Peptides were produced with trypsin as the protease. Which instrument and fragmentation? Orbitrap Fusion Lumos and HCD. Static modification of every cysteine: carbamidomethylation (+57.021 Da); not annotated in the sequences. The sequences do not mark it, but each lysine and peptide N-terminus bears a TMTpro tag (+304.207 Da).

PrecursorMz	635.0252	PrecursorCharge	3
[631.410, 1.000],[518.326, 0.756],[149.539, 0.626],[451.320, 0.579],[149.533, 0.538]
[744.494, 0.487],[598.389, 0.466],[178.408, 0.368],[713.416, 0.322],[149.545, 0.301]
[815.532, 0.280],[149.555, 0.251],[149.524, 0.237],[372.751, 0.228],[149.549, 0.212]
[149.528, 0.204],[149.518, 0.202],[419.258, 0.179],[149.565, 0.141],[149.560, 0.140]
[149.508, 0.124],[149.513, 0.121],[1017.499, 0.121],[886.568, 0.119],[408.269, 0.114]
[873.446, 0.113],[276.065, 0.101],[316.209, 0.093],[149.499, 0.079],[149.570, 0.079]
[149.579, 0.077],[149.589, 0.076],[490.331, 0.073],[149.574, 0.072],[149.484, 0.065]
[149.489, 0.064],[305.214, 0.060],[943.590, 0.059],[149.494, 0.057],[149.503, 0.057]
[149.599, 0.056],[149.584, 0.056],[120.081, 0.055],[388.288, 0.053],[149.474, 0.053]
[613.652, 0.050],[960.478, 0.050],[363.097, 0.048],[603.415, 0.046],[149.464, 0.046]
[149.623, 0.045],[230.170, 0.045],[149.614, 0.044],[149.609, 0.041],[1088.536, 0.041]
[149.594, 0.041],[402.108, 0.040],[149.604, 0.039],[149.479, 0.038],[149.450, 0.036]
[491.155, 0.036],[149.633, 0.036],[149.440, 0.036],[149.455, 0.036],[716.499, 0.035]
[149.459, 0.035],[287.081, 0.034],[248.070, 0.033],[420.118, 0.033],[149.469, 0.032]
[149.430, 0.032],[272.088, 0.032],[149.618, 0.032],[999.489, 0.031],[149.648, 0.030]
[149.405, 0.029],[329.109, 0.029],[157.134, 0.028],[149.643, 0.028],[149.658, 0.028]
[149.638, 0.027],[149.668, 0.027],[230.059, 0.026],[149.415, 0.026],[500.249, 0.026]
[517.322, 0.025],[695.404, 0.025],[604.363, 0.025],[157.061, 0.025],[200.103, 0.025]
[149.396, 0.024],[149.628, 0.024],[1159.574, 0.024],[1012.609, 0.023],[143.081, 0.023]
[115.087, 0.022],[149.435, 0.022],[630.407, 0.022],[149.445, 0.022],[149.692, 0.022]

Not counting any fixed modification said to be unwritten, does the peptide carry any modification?
No, nothing to report.

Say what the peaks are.
451.320 (y1 +K), 598.389 (y2 +F), 713.416 (y3 +D), 873.446 (y4 +C), 960.478 (y5 +S), 1017.499 (y6 +G), 1088.536 (y7 +A), 1159.574 (y8 +A), 419.258 (b1 +N), 518.326 (b2 +V), 631.410 (b3 +L), 744.494 (b4 +L), 815.532 (b5 +A), 886.568 (b6 +A), 943.590 (b7 +G), 695.404 (y3-H2O), 999.489 (y6-H2O), 500.249 (y6-H2O++), 1012.609 (b8-H2O), 490.331 (a2), 603.415 (a3), 716.499 (a4), 115.087 (AA-CO internal), 143.081 (AA internal), 200.103 (AAG internal), 230.059 (SC-H2O internal), 248.070 (SC internal), 276.065 (CD internal), 363.097 (SCD internal), 420.118 (GSCD internal), 120.081 (immonium F), 305.214 (cleaved tag)

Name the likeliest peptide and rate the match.
NVLLAAGSCDFK (0.99)

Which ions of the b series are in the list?
b1, b2, b3, b4, b5, b6 and b7.

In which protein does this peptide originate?
Actin-related protein 2/3 complex subunit 1A (ARPC1A, Q92747), residues 154 to 165 (other genes whose proteins hold it: 1).